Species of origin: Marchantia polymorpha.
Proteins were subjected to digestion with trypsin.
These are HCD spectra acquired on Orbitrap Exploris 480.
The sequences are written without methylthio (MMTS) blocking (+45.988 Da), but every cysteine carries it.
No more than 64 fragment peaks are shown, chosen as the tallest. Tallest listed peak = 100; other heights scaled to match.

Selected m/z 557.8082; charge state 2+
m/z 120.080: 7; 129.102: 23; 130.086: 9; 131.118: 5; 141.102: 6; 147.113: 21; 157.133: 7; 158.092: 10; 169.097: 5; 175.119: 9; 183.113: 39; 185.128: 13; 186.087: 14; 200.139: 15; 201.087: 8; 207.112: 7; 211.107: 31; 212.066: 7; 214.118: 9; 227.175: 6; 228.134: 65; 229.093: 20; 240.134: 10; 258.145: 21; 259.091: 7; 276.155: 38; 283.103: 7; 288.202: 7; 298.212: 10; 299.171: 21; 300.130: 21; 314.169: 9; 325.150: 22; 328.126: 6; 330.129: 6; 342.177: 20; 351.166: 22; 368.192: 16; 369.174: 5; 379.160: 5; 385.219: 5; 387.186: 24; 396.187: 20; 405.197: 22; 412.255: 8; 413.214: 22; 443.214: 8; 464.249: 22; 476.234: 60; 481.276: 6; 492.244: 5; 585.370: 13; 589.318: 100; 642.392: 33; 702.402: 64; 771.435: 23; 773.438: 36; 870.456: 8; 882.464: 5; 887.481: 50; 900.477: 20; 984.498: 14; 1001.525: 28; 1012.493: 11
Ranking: {"LNNAILAEEK": 0.99}
PTMs: none | Calculated monoisotopic mass: 1113.6030 Da | Error: -1.0 ppm | Bond coverage: 9 of 9
Identified fragments:
  589.318 y5
  228.134 b2
  702.402 y6
  476.234 y4
  887.481 y8
  276.155 y2
  773.438 y7
  211.107 b2-NH3
  1001.525 y9
  387.186 y3-H2O
  129.102 y1-H2O
  325.150 b3-NH3
  405.197 y3
  413.214 b4
  147.113 y1
  300.130 int. NNA
  258.145 y2-H2O
  299.171 int. NAI
  342.177 b3
  229.093 int. NN
  396.187 b4-NH3
  200.139 a2
  984.498 y9-NH3
  186.087 int. NA
  185.128 int. AI
  158.092 int. NA-CO
  298.212 int. AIL
  130.086 y1-NH3
  314.169 int. LAE
  870.456 y8-NH3
  201.087 int. AE
  443.214 int. LAEE
  412.255 int. NAIL
  157.133 int. AI-CO
  259.091 int. EE
  330.129 int. AEE
  227.175 int. IL
  385.219 a4